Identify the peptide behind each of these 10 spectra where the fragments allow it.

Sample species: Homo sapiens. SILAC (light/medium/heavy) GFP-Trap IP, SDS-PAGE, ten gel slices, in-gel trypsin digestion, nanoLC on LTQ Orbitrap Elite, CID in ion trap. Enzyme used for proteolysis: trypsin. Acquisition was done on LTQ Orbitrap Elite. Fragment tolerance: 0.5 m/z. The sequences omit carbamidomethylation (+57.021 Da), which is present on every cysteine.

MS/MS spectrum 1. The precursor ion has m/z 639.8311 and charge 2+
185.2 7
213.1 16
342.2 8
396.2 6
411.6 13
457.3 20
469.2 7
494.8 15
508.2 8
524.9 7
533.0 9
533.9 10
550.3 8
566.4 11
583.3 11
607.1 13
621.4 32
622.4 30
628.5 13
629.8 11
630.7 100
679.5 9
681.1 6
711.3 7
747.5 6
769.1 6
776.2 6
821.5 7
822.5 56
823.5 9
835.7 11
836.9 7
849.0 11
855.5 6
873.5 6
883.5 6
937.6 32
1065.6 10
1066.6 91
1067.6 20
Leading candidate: IVEDPESLNMK[Label:2H(4)]
How sure: 0.99
Close rivals: -
Modifications: a SILAC label on K11 | Calculated monoisotopic mass: 1277.6475 Da | Intensity explained: 62% | Protein: FAST kinase domain-containing protein 2, mitochondrial (FASTKD2, Q9NYY8) | Protein positions: 444-454
Peaks accounted for:
185.2 7 a2
213.1 16 b2
342.2 8 b3
396.2 6 y3
411.6 13 unassigned
457.3 20 b4
469.2 7 y8²⁺
494.8 15 unassigned
508.2 8 unassigned
524.9 7 y9-H2O²⁺
533.0 9 unassigned
533.9 10 y9²⁺
550.3 8 unassigned
566.4 11 unassigned
583.3 11 y10²⁺
607.1 13 unassigned
621.4 32 unassigned
622.4 30 unassigned
628.5 13 unassigned
629.8 11 unassigned
630.7 100 precursor-H2O²⁺
679.5 9 unassigned
681.1 6 unassigned
711.3 7 unassigned
747.5 6 unassigned
769.1 6 unassigned
776.2 6 unassigned
821.5 7 unassigned
822.5 56 y7
823.5 9 y7 M+1
835.7 11 unassigned
836.9 7 unassigned
849.0 11 unassigned
855.5 6 a8
873.5 6 unassigned
883.5 6 b8
937.6 32 y8
1065.6 10 unassigned
1066.6 91 y9
1067.6 20 y9 M+1

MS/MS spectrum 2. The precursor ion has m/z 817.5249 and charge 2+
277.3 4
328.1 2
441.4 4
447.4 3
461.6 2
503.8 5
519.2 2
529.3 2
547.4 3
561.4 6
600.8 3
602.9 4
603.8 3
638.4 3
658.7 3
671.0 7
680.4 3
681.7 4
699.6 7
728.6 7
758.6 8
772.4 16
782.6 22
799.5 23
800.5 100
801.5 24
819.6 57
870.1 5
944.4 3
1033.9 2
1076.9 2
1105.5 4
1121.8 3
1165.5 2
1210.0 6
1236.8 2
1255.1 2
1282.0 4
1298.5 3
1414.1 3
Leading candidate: unknown

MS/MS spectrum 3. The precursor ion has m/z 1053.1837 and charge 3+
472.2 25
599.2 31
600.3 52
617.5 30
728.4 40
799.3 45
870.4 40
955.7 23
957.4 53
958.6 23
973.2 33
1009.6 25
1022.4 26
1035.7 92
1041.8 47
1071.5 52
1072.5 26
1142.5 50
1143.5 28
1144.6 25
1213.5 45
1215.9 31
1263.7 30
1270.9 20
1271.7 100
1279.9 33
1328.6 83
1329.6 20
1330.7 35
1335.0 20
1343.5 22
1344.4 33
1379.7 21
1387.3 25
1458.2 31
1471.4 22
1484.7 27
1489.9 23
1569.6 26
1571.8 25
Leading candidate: QSGQTDPLQK[Label:2H(4)]EELQSGVDAANSAAQQYQR[Label:13C(6)]
How sure: 0.99
Close rivals: -
Modifications: a SILAC label on K10 and a heavy SILAC label on R29 | Calculated monoisotopic mass: 3156.5317 Da | Intensity explained: 56% | Protein: Ras GTPase-activating-like protein IQGAP1 (IQGAP1, P46940) | Protein positions: 359-387
Peaks accounted for:
472.2 25 y3
599.2 31 b6-H2O
600.3 52 y4
617.5 30 unassigned
728.4 40 y5
799.3 45 y6
870.4 40 y7
955.7 23 unassigned
957.4 53 y8
958.6 23 y8 M+1
973.2 33 b18²⁺
1009.6 25 unassigned
1022.4 26 unassigned
1035.7 92 unassigned
1041.8 47 unassigned
1071.5 52 y9
1072.5 26 y9 M+1
1142.5 50 y10
1143.5 28 y10 M+1
1144.6 25 unassigned
1213.5 45 y11
1215.9 31 b24²⁺
1263.7 30 unassigned
1270.9 20 unassigned
1271.7 100 unassigned
1279.9 33 b25²⁺
1328.6 83 y12
1329.6 20 y12 M+1
1330.7 35 unassigned
1335.0 20 unassigned
1343.5 22 b26²⁺
1344.4 33 unassigned
1379.7 21 y25²⁺
1387.3 25 unassigned
1458.2 31 unassigned
1471.4 22 unassigned
1484.7 27 y14
1489.9 23 unassigned
1569.6 26 unassigned
1571.8 25 y15

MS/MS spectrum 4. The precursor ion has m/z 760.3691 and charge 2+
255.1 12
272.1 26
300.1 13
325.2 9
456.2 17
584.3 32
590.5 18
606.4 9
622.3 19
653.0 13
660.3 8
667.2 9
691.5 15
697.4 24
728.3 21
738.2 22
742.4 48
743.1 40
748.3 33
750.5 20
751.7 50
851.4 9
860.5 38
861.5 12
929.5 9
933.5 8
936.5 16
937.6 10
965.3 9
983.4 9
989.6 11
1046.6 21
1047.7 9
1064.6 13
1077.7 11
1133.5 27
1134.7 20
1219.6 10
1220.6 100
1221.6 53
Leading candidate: WISSGEYIQMSGR[Label:13C(6)]
How sure: 0.99
Close rivals: -
Modifications: a heavy SILAC label on R13 | Calculated monoisotopic mass: 1518.7232 Da | Intensity explained: 60% | Protein: Exosome RNA helicase MTR4 (MTREX, P42285) | Protein positions: 511-523
Peaks accounted for:
255.1 12 unassigned
272.1 26 a2
300.1 13 b2
325.2 9 y3
456.2 17 y4 or b4-H2O
584.3 32 y5
590.5 18 unassigned
606.4 9 unassigned
622.3 19 unassigned
653.0 13 unassigned
660.3 8 b6
667.2 9 unassigned
691.5 15 unassigned
697.4 24 y6
728.3 21 unassigned
738.2 22 unassigned
742.4 48 unassigned
743.1 40 unassigned
748.3 33 unassigned
750.5 20 unassigned
751.7 50 precursor-H2O²⁺
851.4 9 unassigned
860.5 38 y7
861.5 12 y7 M+1
929.5 9 unassigned
933.5 8 unassigned
936.5 16 b8
937.6 10 b8 M+1
965.3 9 unassigned
983.4 9 unassigned
989.6 11 y8
1046.6 21 y9
1047.7 9 y9 M+1
1064.6 13 b9
1077.7 11 unassigned
1133.5 27 y10
1134.7 20 y10 M+1
1219.6 10 unassigned
1220.6 100 y11
1221.6 53 y11 M+1

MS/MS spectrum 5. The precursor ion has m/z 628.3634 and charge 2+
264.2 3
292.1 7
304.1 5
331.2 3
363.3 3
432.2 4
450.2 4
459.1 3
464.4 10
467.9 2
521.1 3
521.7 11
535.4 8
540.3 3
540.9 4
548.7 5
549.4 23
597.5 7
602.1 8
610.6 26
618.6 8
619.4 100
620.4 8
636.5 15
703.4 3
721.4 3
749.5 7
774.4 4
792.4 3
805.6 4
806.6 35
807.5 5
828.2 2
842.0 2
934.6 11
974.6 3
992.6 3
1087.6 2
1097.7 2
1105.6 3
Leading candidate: GTYQGLTATVLK[Label:2H(4)]
How sure: 0.99
Close rivals: -
Modifications: a SILAC label on K12 | Calculated monoisotopic mass: 1254.7122 Da | Intensity explained: 72% | Protein: Tricarboxylate transport protein, mitochondrial (SLC25A1, P53007) | Protein positions: 179-190
Peaks accounted for:
264.2 3 y2
292.1 7 unassigned
304.1 5 b3-H2O
331.2 3 unassigned
363.3 3 y3
432.2 4 b4-H2O
450.2 4 b4
459.1 3 unassigned
464.4 10 y4
467.9 2 y9²⁺
521.1 3 unassigned
521.7 11 unassigned
535.4 8 y5
540.3 3 unassigned
540.9 4 unassigned
548.7 5 unassigned
549.4 23 y10²⁺
597.5 7 unassigned
602.1 8 unassigned
610.6 26 unassigned
618.6 8 unassigned
619.4 100 precursor-H2O²⁺
620.4 8 unassigned
636.5 15 y6
703.4 3 b7-H2O
721.4 3 b7
749.5 7 y7
774.4 4 b8-H2O
792.4 3 b8
805.6 4 unassigned
806.6 35 y8
807.5 5 y8 M+1
828.2 2 unassigned
842.0 2 unassigned
934.6 11 y9
974.6 3 b10-H2O
992.6 3 b10
1087.6 2 b11-H2O
1097.7 2 y10
1105.6 3 b11

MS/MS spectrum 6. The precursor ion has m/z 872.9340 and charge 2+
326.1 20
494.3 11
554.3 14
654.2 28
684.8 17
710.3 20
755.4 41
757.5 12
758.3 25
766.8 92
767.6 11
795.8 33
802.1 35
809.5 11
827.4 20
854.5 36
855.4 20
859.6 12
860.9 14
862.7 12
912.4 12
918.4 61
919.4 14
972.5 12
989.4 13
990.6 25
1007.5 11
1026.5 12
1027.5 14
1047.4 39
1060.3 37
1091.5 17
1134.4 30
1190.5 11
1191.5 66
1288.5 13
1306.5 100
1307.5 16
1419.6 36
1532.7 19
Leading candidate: VILLDGSEYTCDVEK[Label:2H(4)]
How sure: 0.99
Close rivals: -
Modifications: a SILAC label on K15 | Calculated monoisotopic mass: 1743.8539 Da | Intensity explained: 67% | Protein: Band 4.1-like protein 3 (EPB41L3, Q9Y2J2) | Protein positions: 114-128
Peaks accounted for:
326.1 20 b3
494.3 11 y4
554.3 14 b5
654.2 28 y5
684.8 17 unassigned
710.3 20 y12²⁺
755.4 41 y6
757.5 12 unassigned
758.3 25 unassigned
766.8 92 y13²⁺
767.6 11 unassigned
795.8 33 unassigned
802.1 35 unassigned
809.5 11 unassigned
827.4 20 b8
854.5 36 unassigned
855.4 20 unassigned
859.6 12 unassigned
860.9 14 unassigned
862.7 12 unassigned
912.4 12 unassigned
918.4 61 y7
919.4 14 y7 M+1
972.5 12 b9-H2O
989.4 13 unassigned
990.6 25 b9
1007.5 11 unassigned
1026.5 12 unassigned
1027.5 14 unassigned
1047.4 39 y8
1060.3 37 unassigned
1091.5 17 b10
1134.4 30 y9
1190.5 11 unassigned
1191.5 66 y10
1288.5 13 y11-H2O
1306.5 100 y11
1307.5 16 y11 M+1
1419.6 36 y12
1532.7 19 y13

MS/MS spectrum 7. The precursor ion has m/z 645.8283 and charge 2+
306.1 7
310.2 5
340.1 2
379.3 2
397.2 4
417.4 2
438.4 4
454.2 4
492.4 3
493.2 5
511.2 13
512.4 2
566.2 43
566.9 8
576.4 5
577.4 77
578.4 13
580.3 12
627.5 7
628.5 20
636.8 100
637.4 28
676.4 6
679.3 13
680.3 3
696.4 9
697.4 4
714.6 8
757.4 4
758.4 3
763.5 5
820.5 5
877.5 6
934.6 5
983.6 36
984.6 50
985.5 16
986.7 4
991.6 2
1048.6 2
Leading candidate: QGGGGGGGSVPGIER[Label:13C(6)]
How sure: 0.99
Close rivals: -
Modifications: a heavy SILAC label on R15 | Calculated monoisotopic mass: 1289.6420 Da | Intensity explained: 47% | Protein: Heterogeneous nuclear ribonucleoprotein M (HNRNPM, P52272) | Protein positions: 389-403
Peaks accounted for:
306.1 7 unassigned
310.2 5 y2
340.1 2 b5-NH3
379.3 2 unassigned
397.2 4 b6-NH3
417.4 2 unassigned
438.4 4 unassigned
454.2 4 b7-NH3
492.4 3 unassigned
493.2 5 unassigned
511.2 13 b8-NH3
512.4 2 unassigned
566.2 43 unassigned
566.9 8 unassigned
576.4 5 unassigned
577.4 77 y5
578.4 13 y5 M+1
580.3 12 unassigned
627.5 7 unassigned
628.5 20 unassigned
636.8 100 precursor-H2O²⁺
637.4 28 unassigned
676.4 6 y6
679.3 13 unassigned
680.3 3 unassigned
696.4 9 b10-H2O
697.4 4 unassigned
714.6 8 unassigned
757.4 4 unassigned
758.4 3 unassigned
763.5 5 y7
820.5 5 y8
877.5 6 y9
934.6 5 y10
983.6 36 unassigned
984.6 50 unassigned
985.5 16 unassigned
986.7 4 unassigned
991.6 2 y11
1048.6 2 y12

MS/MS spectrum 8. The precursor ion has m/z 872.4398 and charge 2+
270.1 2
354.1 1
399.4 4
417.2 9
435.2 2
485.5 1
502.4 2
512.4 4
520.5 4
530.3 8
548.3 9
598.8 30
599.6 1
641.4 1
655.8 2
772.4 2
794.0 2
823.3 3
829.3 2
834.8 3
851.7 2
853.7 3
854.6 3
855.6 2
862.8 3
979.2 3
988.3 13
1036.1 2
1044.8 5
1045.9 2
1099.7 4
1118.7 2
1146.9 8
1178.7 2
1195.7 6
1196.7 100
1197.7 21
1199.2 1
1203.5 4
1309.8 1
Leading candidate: SISFIPPDGEFELMR[Label:13C(6)]
How sure: 0.90
Close rivals: -
Modifications: a heavy SILAC label on R15 | Calculated monoisotopic mass: 1742.8645 Da | Intensity explained: 67% | Protein: AP-2 complex subunit mu (AP2M1, Q96CW1) | Protein positions: 262-276
Peaks accounted for:
270.1 2 unassigned
354.1 1 unassigned
399.4 4 unassigned
417.2 9 b4-H2O
435.2 2 b4
485.5 1 unassigned
502.4 2 unassigned
512.4 4 unassigned
520.5 4 a5
530.3 8 b5-H2O
548.3 9 b5
598.8 30 y10²⁺
599.6 1 unassigned
641.4 1 unassigned
655.8 2 unassigned
772.4 2 unassigned
794.0 2 unassigned
823.3 3 unassigned
829.3 2 unassigned
834.8 3 unassigned
851.7 2 unassigned
853.7 3 unassigned
854.6 3 unassigned
855.6 2 unassigned
862.8 3 unassigned
979.2 3 unassigned
988.3 13 unassigned
1036.1 2 unassigned
1044.8 5 unassigned
1045.9 2 unassigned
1099.7 4 y9
1118.7 2 unassigned
1146.9 8 unassigned
1178.7 2 unassigned
1195.7 6 unassigned
1196.7 100 y10
1197.7 21 y10 M+1
1199.2 1 unassigned
1203.5 4 unassigned
1309.8 1 unassigned

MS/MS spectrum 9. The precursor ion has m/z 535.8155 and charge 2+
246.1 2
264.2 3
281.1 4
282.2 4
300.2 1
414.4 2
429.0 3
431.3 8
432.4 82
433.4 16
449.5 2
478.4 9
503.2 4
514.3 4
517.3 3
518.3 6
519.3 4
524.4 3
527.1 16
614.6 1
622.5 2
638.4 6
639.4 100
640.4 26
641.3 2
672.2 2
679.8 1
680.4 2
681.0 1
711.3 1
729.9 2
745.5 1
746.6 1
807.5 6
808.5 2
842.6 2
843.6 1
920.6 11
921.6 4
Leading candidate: DVFR[Label:13C(6)]DPALK[Label:2H(4)]
How sure: 0.99
Close rivals: -
Modifications: a heavy SILAC label on R4 and a SILAC label on K9 | Calculated monoisotopic mass: 1069.6165 Da | Intensity explained: 81% | Protein: Large ribosomal subunit protein eL27 (RPL27, P61353) | Protein positions: 99-107
Peaks accounted for:
246.1 2 unassigned
264.2 3 y2
281.1 4 unassigned
282.2 4 unassigned
300.2 1 unassigned
414.4 2 y4-H2O
429.0 3 y7²⁺
431.3 8 unassigned
432.4 82 y4
433.4 16 y4 M+1
449.5 2 unassigned
478.4 9 y8²⁺
503.2 4 unassigned
514.3 4 unassigned
517.3 3 unassigned
518.3 6 unassigned
519.3 4 unassigned
524.4 3 b4
527.1 16 precursor-H2O²⁺
614.6 1 unassigned
622.5 2 unassigned
638.4 6 unassigned
639.4 100 b5
640.4 26 b5 M+1
641.3 2 unassigned
672.2 2 unassigned
679.8 1 unassigned
680.4 2 unassigned
681.0 1 unassigned
711.3 1 unassigned
729.9 2 unassigned
745.5 1 unassigned
746.6 1 unassigned
807.5 6 b7
808.5 2 b7 M+1
842.6 2 unassigned
843.6 1 unassigned
920.6 11 b8
921.6 4 b8 M+1

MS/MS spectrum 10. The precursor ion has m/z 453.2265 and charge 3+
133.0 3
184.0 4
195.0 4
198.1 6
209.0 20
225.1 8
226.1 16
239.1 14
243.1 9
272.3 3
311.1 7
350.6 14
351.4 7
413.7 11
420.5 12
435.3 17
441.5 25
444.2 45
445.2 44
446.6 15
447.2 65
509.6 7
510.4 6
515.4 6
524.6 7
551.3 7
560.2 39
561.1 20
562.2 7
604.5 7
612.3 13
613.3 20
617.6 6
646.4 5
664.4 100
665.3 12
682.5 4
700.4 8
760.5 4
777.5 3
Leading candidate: THTGEK[Label:2H(4)]PYECK[Label:2H(4)]
How sure: 0.98
Close rivals: -
Modifications: a SILAC label on K6 and a SILAC label on K11 | Calculated monoisotopic mass: 1356.6584 Da | Intensity explained: 26%
Peaks accounted for:
133.0 3 unassigned
184.0 4 unassigned
195.0 4 unassigned
198.1 6 unassigned
209.0 20 unassigned
225.1 8 unassigned
226.1 16 unassigned
239.1 14 b2
243.1 9 unassigned
272.3 3 unassigned
311.1 7 y2
350.6 14 y5²⁺
351.4 7 unassigned
413.7 11 unassigned
420.5 12 unassigned
435.3 17 unassigned
441.5 25 unassigned
444.2 45 unassigned
445.2 44 unassigned
446.6 15 unassigned
447.2 65 precursor-H2O³⁺
509.6 7 unassigned
510.4 6 unassigned
515.4 6 b9-H2O²⁺
524.6 7 unassigned
551.3 7 y9-H2O²⁺
560.2 39 y9²⁺
561.1 20 unassigned
562.2 7 unassigned
604.5 7 b10²⁺
612.3 13 unassigned
613.3 20 unassigned
617.6 6 unassigned
646.4 5 unassigned
664.4 100 unassigned
665.3 12 unassigned
682.5 4 unassigned
700.4 8 y5
760.5 4 unassigned
777.5 3 unassigned